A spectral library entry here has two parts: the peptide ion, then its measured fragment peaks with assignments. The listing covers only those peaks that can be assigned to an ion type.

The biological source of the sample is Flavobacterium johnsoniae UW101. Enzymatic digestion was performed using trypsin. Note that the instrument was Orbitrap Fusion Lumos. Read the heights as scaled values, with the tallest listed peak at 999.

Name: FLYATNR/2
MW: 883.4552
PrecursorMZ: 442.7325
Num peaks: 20
112.0861 12 immonium R-NH3
120.0799 617 immonium F
136.0748 130 immonium Y
158.0915 19 y1-NH3+
175.1180 103 y1+
207.1117 30 int(YA-CO)
216.0969 17 int(TN)
233.1638 520 a2+
235.1067 36 int(YA)
261.1584 93 b2+
272.1340 54 y2-NH3+
289.1606 18 y2+
336.1542 12 int(YAT)
373.1811 47 y3-NH3+
390.2077 98 y3+
461.2445 277 y4+
606.2968 27 y5-H2O+
607.2816 62 y5-NH3+
624.3068 999 y5+
737.3895 133 y6+
Match confidence: very high

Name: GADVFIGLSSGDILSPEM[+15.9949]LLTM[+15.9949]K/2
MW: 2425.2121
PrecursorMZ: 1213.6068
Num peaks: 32
244.0916 707 b3+
294.1471 139 y2+
315.1650 613 a4+
318.1798 200 int(FIG)
331.1958 224 y3-CH4SO+
343.1596 615 b4+
347.1185 161 int(SSGD)
362.1689 154 int(DVF)
374.1365 234 int(PEM[+15.9949])
395.1936 306 y3+
444.2800 183 y4-CH4SO+
462.2326 475 a5+
487.2194 284 int(PEM[+15.9949]L)
490.2277 439 b5+
508.2779 192 y4+
575.3147 123 a6+
600.3029 193 int(PEM[+15.9949]LL)
603.3111 194 b6+
621.3607 160 y5+
642.3176 127 b7-H2O+
660.3303 275 b7+
704.3954 225 y6-CH4SO+
768.3941 146 y6+
930.4918 999 y8-CH4SO+
994.4894 403 y8+
1017.5224 694 y9-CH4SO+
1081.5184 332 y9+
1130.6031 331 y10-CH4SO+
1194.6041 179 y10+
1243.6888 130 y11-CH4SO+
1415.7323 164 y13-CH4SO+
1589.7909 180 y15-CH4SO+
Match confidence: very high

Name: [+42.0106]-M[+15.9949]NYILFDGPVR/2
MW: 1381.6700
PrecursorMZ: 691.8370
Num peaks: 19
136.0750 107 immonium Y
175.1182 449 y1+
240.0980 118 b2-CH4SO+
286.0852 329 b2-H2O+
287.0695 89 b2-NH3+
304.0951 53 b2+
320.1241 50 int(FDG)
354.2123 95 y3-NH3+
403.1600 102 b3-CH4SO+
428.2612 999 y4+
439.1634 159 a3+
449.1490 127 b3-H2O+
450.1316 62 b3-NH3+
467.1590 258 b3+
543.2883 117 y5+
580.2419 52 b4+
803.4412 574 y7+
916.5250 358 y8+
1079.5872 199 y9+
Match confidence: very high

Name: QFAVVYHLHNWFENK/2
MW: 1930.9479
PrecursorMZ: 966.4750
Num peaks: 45
219.1115 132 int(FA)
244.1277 156 y2-NH3+
248.1380 468 a2+
251.1488 194 int(HL)
252.1078 177 int(HN)
258.1222 203 b2-H2O+
259.1066 164 b2-NH3+
261.1542 482 y2+
273.1328 151 int(YH-CO)
276.1328 513 b2+
301.1281 248 int(YH)
318.1798 110 int(FAV)
329.1592 366 b3-H2O+
330.1432 346 b3-NH3+
347.1695 999 b3+
365.1911 131 int(LHN)
372.1864 280 y3-H2O+
390.1962 146 y3+
400.1965 153 int(VYH)
414.2120 144 b7-H2O++
428.2267 212 b4-H2O+
429.2115 310 b4-NH3+
438.1872 115 int(HNW)
446.2382 269 b4+
528.2801 267 b5-NH3+
537.2640 210 y4+
551.2686 129 int(YHLH)
596.3019 115 b10-H2O++
596.7990 125 b10-NH3++
690.3578 142 b6-H2O+
723.3399 104 y5+
820.3589 100 y6-NH3+
827.4105 132 b7-H2O+
828.3995 266 b7-NH3+
837.3842 257 y6+
845.4241 144 b7+
957.9654 111 p-NH3++
974.4422 402 y7+
1087.5243 268 y8+
1192.5815 182 b10-NH3+
1207.5629 121 y9-NH3+
1224.5793 282 y9+
1387.6481 363 y10+
1486.7177 116 y11+
1487.7159 146 y11+ isotope
Match confidence: very high

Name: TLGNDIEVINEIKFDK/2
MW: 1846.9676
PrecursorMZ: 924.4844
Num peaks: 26
187.1431 999 a2+
197.1274 92 b2-H2O+
215.1380 322 b2+
262.1382 225 y2+
272.1593 67 b3+
287.0974 295 int(GND)
342.2009 74 int(IEV)
357.1749 342 int(INE)
358.1585 64 int(DIE)
391.1960 102 y3-H2O+
400.1806 148 int(LGND)
409.2060 263 y3+
456.2427 136 int(EVIN)
470.2584 63 int(INEI)
483.2179 80 b5-H2O+
484.2016 151 b5-NH3+
501.2280 176 b5+
519.2888 69 y4-H2O+
537.3002 348 y4+
650.3834 156 y5+
893.4666 220 y7+
1006.5486 284 y8+
1105.6151 188 y9+
1217.6398 67 y10-NH3+
1234.6571 304 y10+
1347.7383 82 y11+
Match confidence: very high

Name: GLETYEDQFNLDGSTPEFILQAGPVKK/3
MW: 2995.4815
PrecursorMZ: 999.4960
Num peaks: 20
171.1118 412 b2+
226.1177 143 int(AGP)
254.1496 163 int(GPV)
275.2061 223 y2+
300.1529 152 b3+
325.1855 147 int(AGPV)
374.1693 310 int(PEF)
383.1890 185 b4-H2O+
471.3278 191 y4+
528.3472 442 y5+
599.3850 419 y6+
710.4199 169 y7-NH3+
727.4425 238 y7+
840.5267 535 y8+
953.6097 219 y9+
1100.6760 262 y10+
1326.7690 999 y12+
1571.8608 205 y15+
1686.8964 212 y16+
1687.9030 249 y16+ isotope
Match confidence: very high